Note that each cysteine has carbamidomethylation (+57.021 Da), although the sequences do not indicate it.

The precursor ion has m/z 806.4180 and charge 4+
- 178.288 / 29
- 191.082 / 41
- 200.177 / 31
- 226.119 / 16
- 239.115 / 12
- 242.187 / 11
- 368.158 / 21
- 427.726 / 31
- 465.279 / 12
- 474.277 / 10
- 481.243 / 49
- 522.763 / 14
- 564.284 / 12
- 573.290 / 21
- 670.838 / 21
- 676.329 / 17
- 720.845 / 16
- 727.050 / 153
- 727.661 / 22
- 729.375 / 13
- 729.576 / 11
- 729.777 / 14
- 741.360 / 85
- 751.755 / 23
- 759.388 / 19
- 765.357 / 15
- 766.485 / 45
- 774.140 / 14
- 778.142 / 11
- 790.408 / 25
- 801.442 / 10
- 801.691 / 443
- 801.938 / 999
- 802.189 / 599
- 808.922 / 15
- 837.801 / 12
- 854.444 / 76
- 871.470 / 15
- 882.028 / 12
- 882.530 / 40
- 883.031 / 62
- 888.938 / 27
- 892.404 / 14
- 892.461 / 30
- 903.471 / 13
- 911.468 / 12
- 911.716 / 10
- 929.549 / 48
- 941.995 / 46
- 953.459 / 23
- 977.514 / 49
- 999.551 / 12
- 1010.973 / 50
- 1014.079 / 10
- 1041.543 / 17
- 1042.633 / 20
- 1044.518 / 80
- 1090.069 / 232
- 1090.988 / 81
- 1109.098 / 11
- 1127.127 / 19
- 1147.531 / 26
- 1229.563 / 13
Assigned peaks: 573.290 y5 | 892.461 y16^2+ | 941.995 y17^2+ | 977.514 y18^2+ | 1041.543 y19^2+ | 1090.069 y20^2+ | 727.050 y20^3+ | 790.408 y21^3+ | 239.115 b2 | 368.158 b3 | 481.243 b4 | 741.360 b6 | 854.444 b7 | 427.726 b7^2+ | 1044.518 b8 | 522.763 b8^2+ | 670.838 b11^2+ | 564.284 internal-PYIW[Trp->Kynurenin]
Rank 1: THEIPYIW[Trp->Kynurenin]PQAVEQQVAGLKEEVPEEAK
How sure: 0.40
Alternative assignments: n/a

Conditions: The sample was prepared from Escherichia coli. Recorded for this sample: fraction: peptide SEC fraction 6. Enzyme: trypsin. These are HCD spectra acquired on Orbitrap Fusion Lumos.